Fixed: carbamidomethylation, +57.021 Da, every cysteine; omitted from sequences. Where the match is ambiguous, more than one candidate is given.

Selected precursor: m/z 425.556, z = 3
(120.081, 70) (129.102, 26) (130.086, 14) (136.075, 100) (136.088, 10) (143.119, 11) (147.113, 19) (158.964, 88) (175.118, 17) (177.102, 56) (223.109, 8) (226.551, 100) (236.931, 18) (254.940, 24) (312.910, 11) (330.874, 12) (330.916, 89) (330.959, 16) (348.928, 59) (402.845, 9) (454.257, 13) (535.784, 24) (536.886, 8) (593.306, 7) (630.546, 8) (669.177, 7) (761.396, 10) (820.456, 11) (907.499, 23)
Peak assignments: 147.113 = y1 +K | 820.456 = y7 | 907.499 = y8 +S | 454.257 = y8++ | 535.784 = y9++ +Y | 129.102 = y1-H2O | 130.086 = y1-NH3 | 177.102 = a2 | 120.081 = imm F | 136.075 = imm Y
Peptide call: GFYSSVRPAYK
Chance of being right: 90%
Modifications: none
Backbone bonds with an ion: 4 of 10
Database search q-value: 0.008
Protein match: Piwi domain-containing protein (FOMPIDRAFT_1026619, S8DHV9)
Protein positions: 322-332
Order not fixed by the main ion series: G1-F2, S5-Y10

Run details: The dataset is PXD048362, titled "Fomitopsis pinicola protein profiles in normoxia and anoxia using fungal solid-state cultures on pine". Source organism: Fomitopsis pinicola. Peptides were generated by digestion with trypsin. Spectrometer: Orbitrap Exploris 480.